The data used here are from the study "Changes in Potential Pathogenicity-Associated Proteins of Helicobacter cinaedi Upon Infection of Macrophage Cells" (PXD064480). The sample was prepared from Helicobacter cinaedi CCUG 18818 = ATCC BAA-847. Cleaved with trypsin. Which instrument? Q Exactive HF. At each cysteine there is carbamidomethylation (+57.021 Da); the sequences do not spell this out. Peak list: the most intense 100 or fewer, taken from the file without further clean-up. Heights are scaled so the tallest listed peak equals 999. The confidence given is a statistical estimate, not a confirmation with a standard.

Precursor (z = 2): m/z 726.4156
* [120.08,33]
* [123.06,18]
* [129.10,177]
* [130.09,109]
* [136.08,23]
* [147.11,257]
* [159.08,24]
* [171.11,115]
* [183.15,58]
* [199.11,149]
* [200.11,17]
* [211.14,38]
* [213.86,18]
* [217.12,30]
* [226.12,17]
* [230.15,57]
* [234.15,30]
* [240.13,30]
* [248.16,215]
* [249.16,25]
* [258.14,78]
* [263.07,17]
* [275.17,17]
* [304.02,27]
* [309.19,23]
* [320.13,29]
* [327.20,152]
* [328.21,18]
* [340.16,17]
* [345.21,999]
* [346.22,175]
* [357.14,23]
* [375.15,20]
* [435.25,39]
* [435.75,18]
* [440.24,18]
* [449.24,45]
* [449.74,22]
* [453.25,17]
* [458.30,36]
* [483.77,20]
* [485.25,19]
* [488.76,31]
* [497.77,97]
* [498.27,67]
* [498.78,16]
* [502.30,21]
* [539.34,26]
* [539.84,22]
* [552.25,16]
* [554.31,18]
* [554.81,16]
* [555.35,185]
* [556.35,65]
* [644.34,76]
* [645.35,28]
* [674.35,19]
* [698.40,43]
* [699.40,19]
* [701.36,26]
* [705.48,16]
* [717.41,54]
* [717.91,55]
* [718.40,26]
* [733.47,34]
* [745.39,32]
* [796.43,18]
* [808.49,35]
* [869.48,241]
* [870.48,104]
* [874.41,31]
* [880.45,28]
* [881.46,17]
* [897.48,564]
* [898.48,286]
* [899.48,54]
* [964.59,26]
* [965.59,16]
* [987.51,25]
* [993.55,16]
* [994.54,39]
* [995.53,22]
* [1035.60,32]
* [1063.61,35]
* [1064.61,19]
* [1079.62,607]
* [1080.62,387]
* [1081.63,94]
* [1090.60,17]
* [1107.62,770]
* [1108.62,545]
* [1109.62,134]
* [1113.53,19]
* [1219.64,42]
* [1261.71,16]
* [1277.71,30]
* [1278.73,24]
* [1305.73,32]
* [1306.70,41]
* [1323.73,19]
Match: TGSEIRGPVPLPTK
ID confidence: 0.99
Elemental formula: C64H110N18O20
Calculated mass: 1450.8144 Da
Matched intensity: 87%
Bonds covered: 10 of 13
Order not fixed by the main ion series: T1-G2, S3-E4, P8-V9
Peak assignments:
129.10  y1-18
130.09  y1-17
147.11  y1
159.08  b2
171.11  internal PT-28
183.15  internal PL-28
199.11  internal PT
200.11  internal PT 13C
211.14  internal PL
230.15  y2-18
248.16  y2
249.16  y2 13C
327.20  y3-18
328.21  y3-18 13C
345.21  y3
346.22  y3 13C
357.14  b4-18
375.15  b4
440.24  b9-18(2+)
449.24  b9(2+)
449.74  b9(2+) 13C
458.30  y4
488.76  b10-18(2+)
497.77  b10(2+)
498.27  b10(2+) 13C
498.78  b10(2+) 13C2
539.34  y10(2+)
539.84  y10(2+) 13C
554.31  b11(2+)
554.81  b11(2+) 13C
555.35  y5
556.35  y5 13C
644.34  b6
645.35  b6 13C
701.36  b7
717.41  precursor-18(2+)
717.91  precursor-17(2+)
733.47  y7-18
808.49  y8
869.48  a9
870.48  a9 13C
880.45  b9-17
881.46  b9-17 13C
897.48  b9
898.48  b9 13C
899.48  b9 13C2
964.59  y9
965.59  y9 13C
994.54  b10
1079.62  a11
1080.62  a11 13C
1081.63  a11 13C2
1090.60  b11-17
1107.62  b11
1108.62  b11 13C
1109.62  b11 13C2
1305.73  b13